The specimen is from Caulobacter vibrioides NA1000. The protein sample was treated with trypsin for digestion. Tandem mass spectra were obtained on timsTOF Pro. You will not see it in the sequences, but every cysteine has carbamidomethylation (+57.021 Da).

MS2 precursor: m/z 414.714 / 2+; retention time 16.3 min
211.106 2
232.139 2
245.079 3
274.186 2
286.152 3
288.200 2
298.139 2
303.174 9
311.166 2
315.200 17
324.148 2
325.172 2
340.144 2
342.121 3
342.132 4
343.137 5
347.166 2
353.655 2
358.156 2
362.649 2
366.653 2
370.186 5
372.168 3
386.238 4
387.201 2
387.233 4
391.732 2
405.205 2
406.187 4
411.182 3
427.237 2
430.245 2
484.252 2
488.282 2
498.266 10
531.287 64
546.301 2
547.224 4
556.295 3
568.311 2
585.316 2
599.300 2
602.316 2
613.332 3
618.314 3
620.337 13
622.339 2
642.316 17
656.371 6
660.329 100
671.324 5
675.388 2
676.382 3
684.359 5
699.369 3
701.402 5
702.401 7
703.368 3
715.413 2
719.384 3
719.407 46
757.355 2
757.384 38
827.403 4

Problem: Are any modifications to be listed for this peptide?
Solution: Negative.

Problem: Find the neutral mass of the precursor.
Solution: Subtract 1.00728 from the m/z and multiply the result by 2: 827.413 Da.

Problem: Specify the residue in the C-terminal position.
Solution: R (arginine).

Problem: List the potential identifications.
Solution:
* APEDIAGR | good

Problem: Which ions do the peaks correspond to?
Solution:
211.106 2 unknown
232.139 2 y2
245.079 3 unknown
274.186 2 unknown
286.152 3 y3-NH3
288.200 2 unknown
298.139 2 b3
303.174 9 y3
311.166 2 unknown
315.200 17 unknown
324.148 2 unknown
325.172 2 unknown
340.144 2 unknown
342.121 3 unknown
342.132 4 unknown
343.137 5 unknown
347.166 2 unknown
353.655 2 unknown
358.156 2 unknown
362.649 2 unknown
366.653 2 unknown
370.186 5 y7-H2O²⁺
372.168 3 unknown
386.238 4 unknown
387.201 2 unknown
387.233 4 unknown
391.732 2 unknown
405.205 2 unknown
406.187 4 unknown
411.182 3 unknown
427.237 2 unknown
430.245 2 unknown
484.252 2 unknown
488.282 2 unknown
498.266 10 unknown
531.287 64 y5
546.301 2 unknown
547.224 4 unknown
556.295 3 unknown
568.311 2 unknown
585.316 2 unknown
599.300 2 unknown
602.316 2 unknown
613.332 3 unknown
618.314 3 unknown
620.337 13 unknown
622.339 2 unknown
642.316 17 y6-H2O
656.371 6 unknown
660.329 100 y6
671.324 5 unknown
675.388 2 unknown
676.382 3 unknown
684.359 5 unknown
699.369 3 unknown
701.402 5 unknown
702.401 7 unknown
703.368 3 unknown
715.413 2 unknown
719.384 3 unknown
719.407 46 unknown
757.355 2 unknown
757.384 38 y7
827.403 4 unknown

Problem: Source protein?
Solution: Uracil phosphoribosyltransferase (upp, B8GYP3), residues 118 to 125.

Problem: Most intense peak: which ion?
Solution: m/z 660.329 corresponds to y6, i.e. the last 6 residues (EDIAGR), charge 1+.

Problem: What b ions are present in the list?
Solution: b3.